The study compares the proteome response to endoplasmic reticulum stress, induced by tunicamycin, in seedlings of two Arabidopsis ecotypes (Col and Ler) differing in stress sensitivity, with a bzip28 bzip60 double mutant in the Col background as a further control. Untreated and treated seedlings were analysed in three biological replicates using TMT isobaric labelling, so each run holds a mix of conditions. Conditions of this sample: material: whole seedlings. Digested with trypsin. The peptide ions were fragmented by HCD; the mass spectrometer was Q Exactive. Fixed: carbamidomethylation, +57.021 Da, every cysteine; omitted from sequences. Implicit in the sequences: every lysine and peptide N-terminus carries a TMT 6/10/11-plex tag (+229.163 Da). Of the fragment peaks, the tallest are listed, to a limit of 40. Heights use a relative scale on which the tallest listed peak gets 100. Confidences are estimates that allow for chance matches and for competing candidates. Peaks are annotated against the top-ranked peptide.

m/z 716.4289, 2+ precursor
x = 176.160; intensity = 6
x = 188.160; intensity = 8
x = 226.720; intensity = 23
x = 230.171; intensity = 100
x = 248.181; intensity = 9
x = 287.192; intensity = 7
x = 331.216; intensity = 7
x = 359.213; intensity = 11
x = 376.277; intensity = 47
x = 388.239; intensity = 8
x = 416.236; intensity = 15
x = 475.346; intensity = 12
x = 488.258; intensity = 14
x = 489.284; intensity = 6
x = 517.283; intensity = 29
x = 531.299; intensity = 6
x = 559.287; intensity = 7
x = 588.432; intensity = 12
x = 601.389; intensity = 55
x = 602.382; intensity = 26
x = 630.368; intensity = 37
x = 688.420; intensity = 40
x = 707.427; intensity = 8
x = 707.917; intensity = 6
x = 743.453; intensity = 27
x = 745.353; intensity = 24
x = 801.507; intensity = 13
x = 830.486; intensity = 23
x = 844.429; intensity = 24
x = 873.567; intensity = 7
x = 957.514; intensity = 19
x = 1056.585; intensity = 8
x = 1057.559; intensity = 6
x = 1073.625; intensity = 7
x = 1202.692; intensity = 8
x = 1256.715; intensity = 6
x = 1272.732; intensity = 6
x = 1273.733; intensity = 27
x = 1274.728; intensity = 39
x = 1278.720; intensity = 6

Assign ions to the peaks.
- 230.171: tag ion
- 331.216: a1
- 359.213: b1
- 376.277: y1
- 475.346: y2
- 488.258: b2
- 531.299: a3
- 559.287: b3
- 588.432: y3
- 707.427: parent-H2O++
- 707.917: parent-NH3++
- 745.353: b5
- 844.429: b6
- 873.567: y6
- 957.514: b7
- 1056.585: b8

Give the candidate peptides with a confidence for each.
EEAGEVIVK, probability 90%
Another precursor seems to contribute: GETIISPGAK, charge 2, m/z 715.94; its peaks: b2 416.236, b3 517.283, y4 601.389, b4 630.368, y5 688.420, b5 743.453, y6 801.507, b6 830.486